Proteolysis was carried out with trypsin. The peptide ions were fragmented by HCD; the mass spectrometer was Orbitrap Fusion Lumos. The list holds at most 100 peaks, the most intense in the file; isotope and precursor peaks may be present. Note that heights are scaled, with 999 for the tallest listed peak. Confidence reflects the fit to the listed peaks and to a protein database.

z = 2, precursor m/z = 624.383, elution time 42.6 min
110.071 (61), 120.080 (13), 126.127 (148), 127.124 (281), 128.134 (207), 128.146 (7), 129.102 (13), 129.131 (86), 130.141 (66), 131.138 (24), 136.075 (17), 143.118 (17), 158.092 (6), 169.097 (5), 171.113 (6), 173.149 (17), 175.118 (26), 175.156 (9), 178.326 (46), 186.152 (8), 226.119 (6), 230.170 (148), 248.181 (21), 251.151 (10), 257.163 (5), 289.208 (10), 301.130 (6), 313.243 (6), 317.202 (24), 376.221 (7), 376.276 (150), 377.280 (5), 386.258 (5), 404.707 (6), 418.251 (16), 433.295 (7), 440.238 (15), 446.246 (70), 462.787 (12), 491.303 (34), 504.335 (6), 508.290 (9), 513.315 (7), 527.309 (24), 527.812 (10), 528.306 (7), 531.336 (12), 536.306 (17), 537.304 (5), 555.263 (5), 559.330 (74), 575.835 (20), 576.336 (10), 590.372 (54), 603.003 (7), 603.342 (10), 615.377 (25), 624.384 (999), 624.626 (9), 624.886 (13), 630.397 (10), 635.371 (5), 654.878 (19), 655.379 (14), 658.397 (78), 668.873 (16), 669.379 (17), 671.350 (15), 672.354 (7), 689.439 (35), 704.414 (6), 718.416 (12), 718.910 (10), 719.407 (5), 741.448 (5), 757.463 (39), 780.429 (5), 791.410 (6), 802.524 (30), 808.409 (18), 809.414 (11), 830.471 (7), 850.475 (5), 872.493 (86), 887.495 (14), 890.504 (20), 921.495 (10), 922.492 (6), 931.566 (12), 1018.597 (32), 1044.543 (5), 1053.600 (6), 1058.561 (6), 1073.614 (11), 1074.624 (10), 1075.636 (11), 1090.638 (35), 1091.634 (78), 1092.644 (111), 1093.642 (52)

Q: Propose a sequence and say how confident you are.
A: [TMT6plex]-SELVVDK[TMT6plex]
ID confidence: 99%

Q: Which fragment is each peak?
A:
- 376.28: y(1)
- 491.30: y(2)
- 590.37: y(3)
- 689.44: y(4)
- 802.52: y(5)
- 931.57: y(6)
- 317.20: b(1)
- 446.25: b(2)
- 559.33: b(3)
- 658.40: b(4)
- 757.46: b(5)
- 872.49: b(6)
- 289.21: a(1)
- 418.25: a(2)
- 531.34: a(3)
- 615.38: p-H2O++
- 624.38: p++
- 230.17: cleaved tag
- 126.13: reporter
- 127.12: reporter
- 128.13: reporter
- 129.13: reporter
- 130.14: reporter
- 131.14: reporter
- 377.28: y(1) isotope
- 624.89: p++ isotope

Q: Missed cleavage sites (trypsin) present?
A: No missed sites.

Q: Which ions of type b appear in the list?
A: b1, b2, b3, b4, b5 and b6.